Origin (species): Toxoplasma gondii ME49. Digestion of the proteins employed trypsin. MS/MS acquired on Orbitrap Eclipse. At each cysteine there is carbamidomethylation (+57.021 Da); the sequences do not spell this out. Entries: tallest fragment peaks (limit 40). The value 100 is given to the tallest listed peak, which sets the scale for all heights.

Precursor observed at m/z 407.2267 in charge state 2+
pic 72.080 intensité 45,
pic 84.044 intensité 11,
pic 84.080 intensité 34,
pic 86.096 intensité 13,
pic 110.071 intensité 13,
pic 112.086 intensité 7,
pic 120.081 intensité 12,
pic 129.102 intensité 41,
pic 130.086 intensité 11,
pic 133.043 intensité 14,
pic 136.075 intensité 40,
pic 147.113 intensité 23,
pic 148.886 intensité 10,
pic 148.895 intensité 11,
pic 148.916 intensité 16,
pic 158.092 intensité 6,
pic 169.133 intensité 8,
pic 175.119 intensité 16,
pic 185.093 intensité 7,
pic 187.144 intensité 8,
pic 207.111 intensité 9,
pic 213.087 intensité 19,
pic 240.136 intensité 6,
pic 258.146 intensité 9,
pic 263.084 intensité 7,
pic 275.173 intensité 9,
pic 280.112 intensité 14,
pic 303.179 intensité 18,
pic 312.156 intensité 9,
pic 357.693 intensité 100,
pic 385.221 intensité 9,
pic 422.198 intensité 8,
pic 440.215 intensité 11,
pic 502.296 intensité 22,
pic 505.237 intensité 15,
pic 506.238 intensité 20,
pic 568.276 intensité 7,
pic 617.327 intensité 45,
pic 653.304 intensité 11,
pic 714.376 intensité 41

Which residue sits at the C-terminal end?
K, that is, lysine.

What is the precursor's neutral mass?
(m/z − 1.00728) × 2 = 812.439 Da.

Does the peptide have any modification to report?
No.

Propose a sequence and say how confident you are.
VPDVQQK [99%]

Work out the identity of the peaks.
147.11 → y1
275.17 → y2
502.30 → y4
617.33 → y5
714.38 → y6
357.69 → y6++
312.16 → b3
129.10 → y1-H2O
130.09 → y1-NH3
258.15 → y2-NH3
385.22 → y3-H2O
169.13 → a2
185.09 → int PD-CO
213.09 → int PD
440.22 → int PDVQ
568.28 → int PDVQQ
72.08 → immonium V
84.04 → immonium Q-NH3
84.08 → immonium K-NH3

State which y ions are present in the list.
y1, y2, y4, y5 and y6.

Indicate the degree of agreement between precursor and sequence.
That is an error of -0.5 ppm, since the calculated m/z is 407.2269.

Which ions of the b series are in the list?
b3.